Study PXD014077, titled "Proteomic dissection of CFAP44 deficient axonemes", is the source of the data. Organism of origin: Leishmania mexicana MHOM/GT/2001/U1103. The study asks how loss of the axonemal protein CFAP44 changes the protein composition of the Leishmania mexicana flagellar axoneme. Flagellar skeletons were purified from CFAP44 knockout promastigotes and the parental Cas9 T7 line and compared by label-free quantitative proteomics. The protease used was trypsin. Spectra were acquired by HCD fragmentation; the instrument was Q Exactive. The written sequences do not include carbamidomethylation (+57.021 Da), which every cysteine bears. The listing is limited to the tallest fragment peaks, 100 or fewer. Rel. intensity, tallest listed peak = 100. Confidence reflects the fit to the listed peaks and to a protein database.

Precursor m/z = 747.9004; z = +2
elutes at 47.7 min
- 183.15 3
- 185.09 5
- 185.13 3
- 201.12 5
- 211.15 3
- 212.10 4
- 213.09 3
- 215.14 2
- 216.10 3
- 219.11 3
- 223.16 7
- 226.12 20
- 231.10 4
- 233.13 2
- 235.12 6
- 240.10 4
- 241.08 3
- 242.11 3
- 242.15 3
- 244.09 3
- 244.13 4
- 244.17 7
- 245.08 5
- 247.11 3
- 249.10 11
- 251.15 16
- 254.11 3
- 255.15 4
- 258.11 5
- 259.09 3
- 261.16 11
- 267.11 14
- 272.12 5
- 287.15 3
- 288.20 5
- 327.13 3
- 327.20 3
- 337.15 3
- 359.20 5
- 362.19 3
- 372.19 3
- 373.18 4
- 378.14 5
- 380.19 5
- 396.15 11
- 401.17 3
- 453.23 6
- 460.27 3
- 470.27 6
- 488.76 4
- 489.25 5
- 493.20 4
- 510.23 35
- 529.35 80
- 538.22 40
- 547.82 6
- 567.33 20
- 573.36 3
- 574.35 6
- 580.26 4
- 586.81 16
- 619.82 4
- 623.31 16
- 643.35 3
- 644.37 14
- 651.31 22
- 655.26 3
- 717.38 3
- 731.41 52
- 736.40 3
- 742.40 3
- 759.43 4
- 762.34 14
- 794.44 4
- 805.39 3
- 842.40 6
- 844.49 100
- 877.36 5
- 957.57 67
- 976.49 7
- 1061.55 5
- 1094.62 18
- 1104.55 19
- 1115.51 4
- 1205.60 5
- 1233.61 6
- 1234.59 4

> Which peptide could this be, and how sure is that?
AAEEHLLSDGLALR
Estimated confidence: confident
Could also be: none

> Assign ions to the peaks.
{"185.13": "internal LA", "201.12": "internal LS", "223.16": "internal HL-28", "231.10": "internal EE-28", "241.08": "internal EE-18", "242.15": "internal GLA", "244.13": "a3", "249.10": "internal EH-18", "251.15": "internal HL", "254.11": "b3-18", "259.09": "internal EE", "267.11": "internal EH", "272.12": "b3", "288.20": "y2", "378.14": "internal EEH-18", "380.19": "internal EHL", "396.15": "internal EEH", "401.17": "b4", "510.23": "a5", "529.35": "y5", "538.22": "b5", "547.82": "y10^2+", "623.31": "a6", "644.37": "y6", "651.31": "b6", "731.41": "y7", "844.49": "y8", "957.57": "y9", "1094.62": "y10"}

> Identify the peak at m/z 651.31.
m/z 651.31 corresponds to b6, i.e. the first 6 residues (AAEEHL), charge 1+.

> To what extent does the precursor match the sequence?
The deviation from the calculated m/z of 747.8992 is +1.6 ppm.